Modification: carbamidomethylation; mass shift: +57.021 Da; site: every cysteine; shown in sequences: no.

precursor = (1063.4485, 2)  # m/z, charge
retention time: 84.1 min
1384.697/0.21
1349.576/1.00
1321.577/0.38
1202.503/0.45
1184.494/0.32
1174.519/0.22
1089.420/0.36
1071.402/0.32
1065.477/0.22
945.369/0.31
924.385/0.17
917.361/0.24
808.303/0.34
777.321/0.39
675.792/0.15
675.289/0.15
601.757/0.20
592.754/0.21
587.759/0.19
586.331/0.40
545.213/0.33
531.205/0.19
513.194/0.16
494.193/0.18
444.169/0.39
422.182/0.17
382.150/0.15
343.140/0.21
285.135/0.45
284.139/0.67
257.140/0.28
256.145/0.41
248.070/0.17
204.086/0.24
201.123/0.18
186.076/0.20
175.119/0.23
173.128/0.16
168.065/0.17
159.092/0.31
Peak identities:
| m/z | ion |
|---|---|
| 159.092 | immonium W |
| 173.128 | int. SI-CO |
| 201.123 | int. SI |
| 248.070 | int. CS |
| 256.145 | int. PW-CO |
| 257.140 | a2 |
| 284.139 | int. PW |
| 285.135 | b2 |
| 382.150 | b3-H2O |
| 444.169 | int. PWC |
| 494.193 | y4 |
| 531.205 | int. PWCS |
| 545.213 | b9^2 |
| 592.754 | b10-H2O^2 |
| 601.757 | b10^2 |
| 675.289 | b11^2 |
| 675.792 | b11^2 13C |
| 777.321 | y6 |
| 808.303 | b6 |
| 924.385 | y7 |
| 945.369 | b7 |
| 1071.402 | b9-H2O |
| 1089.420 | b9 |
| 1184.494 | b10-H2O |
| 1202.503 | b10 |
| 1321.577 | a11 |
| 1349.576 | b11 |
Likeliest peptide: HFDCTFHGSIFPWCSLD 90%
Precursor error: +0.1 ppm
Bond coverage: 7 of 16
Measured neutral mass: 2124.882 Da

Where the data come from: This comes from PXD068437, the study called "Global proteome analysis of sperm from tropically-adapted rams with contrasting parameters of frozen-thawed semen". The analysed material came from Ovis aries. Recorded for this sample: strain: hair sheep. Peptides were produced with trypsin as the protease. The instrument was Q Exactive Plus.